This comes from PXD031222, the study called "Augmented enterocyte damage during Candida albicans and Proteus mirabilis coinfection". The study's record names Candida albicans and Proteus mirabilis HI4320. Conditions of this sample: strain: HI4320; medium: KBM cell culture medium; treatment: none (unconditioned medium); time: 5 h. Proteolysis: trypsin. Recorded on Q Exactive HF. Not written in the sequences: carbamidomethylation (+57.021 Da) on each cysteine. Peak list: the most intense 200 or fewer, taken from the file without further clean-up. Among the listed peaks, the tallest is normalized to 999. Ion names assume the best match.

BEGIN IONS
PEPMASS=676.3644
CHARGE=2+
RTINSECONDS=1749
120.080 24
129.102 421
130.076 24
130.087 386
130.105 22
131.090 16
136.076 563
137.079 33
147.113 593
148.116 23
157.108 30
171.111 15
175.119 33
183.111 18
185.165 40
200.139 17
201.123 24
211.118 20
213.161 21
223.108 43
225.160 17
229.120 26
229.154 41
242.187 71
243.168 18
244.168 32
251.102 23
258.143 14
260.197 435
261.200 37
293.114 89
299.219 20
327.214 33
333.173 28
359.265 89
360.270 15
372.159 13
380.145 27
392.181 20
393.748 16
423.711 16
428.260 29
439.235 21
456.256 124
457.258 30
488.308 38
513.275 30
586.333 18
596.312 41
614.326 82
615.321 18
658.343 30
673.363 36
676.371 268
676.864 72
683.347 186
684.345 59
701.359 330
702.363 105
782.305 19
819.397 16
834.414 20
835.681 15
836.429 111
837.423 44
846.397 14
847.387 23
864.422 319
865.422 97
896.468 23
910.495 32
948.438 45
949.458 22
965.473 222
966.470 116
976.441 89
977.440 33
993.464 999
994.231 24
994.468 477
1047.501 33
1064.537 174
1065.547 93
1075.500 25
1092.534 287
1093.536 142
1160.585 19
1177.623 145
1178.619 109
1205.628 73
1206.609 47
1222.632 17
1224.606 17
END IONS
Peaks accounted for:
147.113 y1 +K
260.197 y2 +L
359.265 y3 +V
488.308 y4 +E
896.468 y8
327.214 b3 +RAV
456.256 b4 +E
513.275 b5 +G
614.326 b6 +T
701.359 b7 +S
864.422 b8 +Y
993.464 b9 +E
1092.534 b10 +V
1205.628 b11 +L
129.102 y1-H2O
130.087 y1-NH3
242.187 y2-H2O
243.168 y2-NH3
211.118 b2-NH3
596.312 b6-H2O
683.347 b7-H2O
423.711 b8-H2O++
976.441 b9-NH3
1075.500 b10-NH3
299.219 a3
428.260 a4
586.333 a6
673.363 a7
836.429 a8
965.473 a9
1064.537 a10
1177.623 a11
171.111 int. AV
185.165 int. VL-CO
201.123 int. VE-CO
213.161 int. VL
223.108 int. SY-CO
229.120 int. VE
251.102 int. SY
293.114 int. YE
380.145 int. SYE
392.181 int. YEV
136.076 Y immonium
130.105 y1-H2O iso1
131.090 y1-NH3 iso1
137.079 Y immonium iso1
148.116 y1 iso1
261.200 y2 iso1
360.270 y3 iso1
457.258 b4 iso1
684.345 b7-H2O iso1
702.363 b7 iso1
865.422 b8 iso1
966.470 a9 iso1
977.440 b9-NH3 iso1
994.468 b9 iso1
1065.547 a10 iso1
1093.536 b10 iso1
1178.619 a11 iso1
Best match: RAVEGTSYEVLK
Confidence: firm
Formula: C59H98N16O20 | Calculated monoisotopic mass: 1350.7143 Da | Precursor mass error: -0.1 ppm | Intensity explained: 87% | Cleavages seen: 9 of 11 | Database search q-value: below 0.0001 | Protein match: Large ribosomal subunit protein uL10 (rplJ, B4EYV1) | Position in protein: 62-73